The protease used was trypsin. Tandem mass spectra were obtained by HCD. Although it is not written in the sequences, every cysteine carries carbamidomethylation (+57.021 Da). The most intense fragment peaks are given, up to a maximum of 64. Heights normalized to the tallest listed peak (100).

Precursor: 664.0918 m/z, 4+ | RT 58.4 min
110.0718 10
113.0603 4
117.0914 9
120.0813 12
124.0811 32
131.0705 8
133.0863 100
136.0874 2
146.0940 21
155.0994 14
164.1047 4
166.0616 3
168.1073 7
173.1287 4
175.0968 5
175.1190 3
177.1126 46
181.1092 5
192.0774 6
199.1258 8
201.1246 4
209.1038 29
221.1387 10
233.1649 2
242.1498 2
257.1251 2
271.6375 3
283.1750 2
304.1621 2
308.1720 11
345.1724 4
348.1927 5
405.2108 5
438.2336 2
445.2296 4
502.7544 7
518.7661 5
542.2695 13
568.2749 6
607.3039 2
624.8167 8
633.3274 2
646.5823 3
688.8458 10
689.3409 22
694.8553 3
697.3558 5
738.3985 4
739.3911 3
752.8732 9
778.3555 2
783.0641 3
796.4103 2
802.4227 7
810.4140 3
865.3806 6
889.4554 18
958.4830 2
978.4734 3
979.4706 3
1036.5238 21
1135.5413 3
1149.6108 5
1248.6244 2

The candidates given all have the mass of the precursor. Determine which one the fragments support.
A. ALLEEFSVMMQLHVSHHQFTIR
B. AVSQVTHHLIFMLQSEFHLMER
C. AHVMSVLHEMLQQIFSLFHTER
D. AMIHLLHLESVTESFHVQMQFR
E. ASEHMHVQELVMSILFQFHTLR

C, peptide AHVMSVLHEMLQQIFSLFHTER.

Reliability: 0.99
Peak identities: 175.1190 y1, 304.1621 y2, 405.2108 y3, 542.2695 y4, 271.6375 y4++, 689.3409 y5, 345.1724 y5++, 802.4227 y6, 889.4554 y7, 445.2296 y7++, 1036.5238 y8, 518.7661 y8++, 1149.6108 y9, 958.4830 y15++, 209.1038 b2, 308.1720 b3, 738.3985 b7, 438.2336 b8++, 502.7544 b9++, 1135.5413 b10, 568.2749 b10++, 1248.6244 b11, 624.8167 b11++, 688.8458 b12++, 752.8732 b13++, 694.8553 y11-NH3++, 607.3039 b6-H2O, 181.1092 a2, 242.1498 internal LQ, 257.1251 internal QQ, 110.0718 H immonium, 120.0813 F immonium
Probably co-isolated: SLFLSTNMQER [z=2] - 201.1246 b2, 348.1927 b3, 778.3555 y6, 865.3806 y7, 978.4734 y8